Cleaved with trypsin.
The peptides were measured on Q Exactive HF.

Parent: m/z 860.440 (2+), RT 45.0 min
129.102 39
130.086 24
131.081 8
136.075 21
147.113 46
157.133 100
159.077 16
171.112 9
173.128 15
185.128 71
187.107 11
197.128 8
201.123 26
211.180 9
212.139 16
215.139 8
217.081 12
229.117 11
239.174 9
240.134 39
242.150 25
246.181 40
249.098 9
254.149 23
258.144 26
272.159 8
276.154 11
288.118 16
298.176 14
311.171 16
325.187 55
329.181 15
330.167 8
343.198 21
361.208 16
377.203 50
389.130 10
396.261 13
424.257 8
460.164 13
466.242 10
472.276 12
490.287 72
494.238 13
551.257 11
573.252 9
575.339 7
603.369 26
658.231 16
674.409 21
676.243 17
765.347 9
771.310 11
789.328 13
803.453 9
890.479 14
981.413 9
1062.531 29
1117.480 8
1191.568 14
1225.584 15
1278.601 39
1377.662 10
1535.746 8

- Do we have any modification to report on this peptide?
  No reportable modification.

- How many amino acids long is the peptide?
  Residues: 17.

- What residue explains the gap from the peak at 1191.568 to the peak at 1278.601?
  The step is 87.033; serine (S) has residue mass 87.032 and matches it.

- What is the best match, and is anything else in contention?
  AIGTVSEGDSEAILTEK (prob. 0.99)

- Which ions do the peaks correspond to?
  {"147.113": "y1", "276.154": "y2", "377.203": "y3", "490.287": "y4", "603.369": "y5", "674.409": "y6", "803.453": "y7", "890.479": "y8", "1062.531": "y10", "1191.568": "y11", "1278.601": "y12", "1377.662": "y13", "1535.746": "y15", "185.128": "b2", "242.150": "b3", "343.198": "b4", "1117.480": "b12", "129.102": "y1-H2O", "130.086": "y1-NH3", "258.144": "y2-H2O", "472.276": "y4-H2O", "325.187": "b4-H2O", "424.257": "b5-H2O", "157.133": "a2", "131.081": "internal GT-CO", "159.077": "internal GT", "171.112": "internal IG", "173.128": "internal TV-CO", "187.107": "internal VS", "197.128": "internal LT-H2O", "201.123": "internal TV", "215.139": "internal LT", "217.081": "internal SE", "254.149": "internal IGT-H2O", "272.159": "internal IGT", "288.118": "internal SEA", "389.130": "internal SEGD"}